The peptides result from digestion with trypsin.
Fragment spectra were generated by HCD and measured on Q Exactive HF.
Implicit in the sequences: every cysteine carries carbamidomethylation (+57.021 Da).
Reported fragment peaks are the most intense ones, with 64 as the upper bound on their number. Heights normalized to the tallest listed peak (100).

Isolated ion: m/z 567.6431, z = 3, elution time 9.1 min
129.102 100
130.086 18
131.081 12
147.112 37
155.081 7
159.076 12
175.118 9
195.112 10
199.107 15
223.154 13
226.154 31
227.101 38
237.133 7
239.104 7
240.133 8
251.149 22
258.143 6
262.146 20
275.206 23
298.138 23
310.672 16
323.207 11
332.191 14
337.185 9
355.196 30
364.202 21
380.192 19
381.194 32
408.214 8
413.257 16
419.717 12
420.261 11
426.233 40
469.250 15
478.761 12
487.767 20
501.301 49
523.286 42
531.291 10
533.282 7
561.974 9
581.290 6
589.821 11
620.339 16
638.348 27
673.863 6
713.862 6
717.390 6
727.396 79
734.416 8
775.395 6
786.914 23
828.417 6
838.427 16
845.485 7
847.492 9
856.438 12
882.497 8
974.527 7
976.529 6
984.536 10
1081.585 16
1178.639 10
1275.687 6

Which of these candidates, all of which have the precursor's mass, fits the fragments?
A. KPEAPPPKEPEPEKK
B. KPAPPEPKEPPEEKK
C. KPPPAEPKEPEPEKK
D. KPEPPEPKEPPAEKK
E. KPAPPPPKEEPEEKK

Choice A (KPEAPPPKEPEPEKK). Per candidate, the matched b and y ions number 26 for A, 16 for B, 19 for C, 8 for D and 6 for E.

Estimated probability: 0.99
Fragment assignments:
129.10,y1-18
727.40,y6
501.30,y4
523.29,b5
426.23,b4
227.10,int. PE
147.11,y1
226.15,b2
355.20,b3
638.35,y11^2+
786.91,y14^2+
275.21,y2
298.14,int. PEA
364.20,y6^2+
487.77,b9^2+
262.15,b5^2+
130.09,y1-17
620.34,b6
838.43,y7-18
310.67,b6^2+
1081.59,y9
199.11,int. PE-28
856.44,y7
478.76,b9-18^2+
419.72,y7-18^2+
420.26,int. PPPK
589.82,y10^2+
323.21,int. PPK
195.11,int. PP
984.54,y8
1178.64,y10
337.19,b3-18
561.97,precursor-17^3+
240.13,int. KE-18
974.53,b9
845.49,b8
713.86,b13^2+
258.14,int. KE
581.29,int. PKEPE
673.86,y12^2+
717.39,b7
1275.69,y11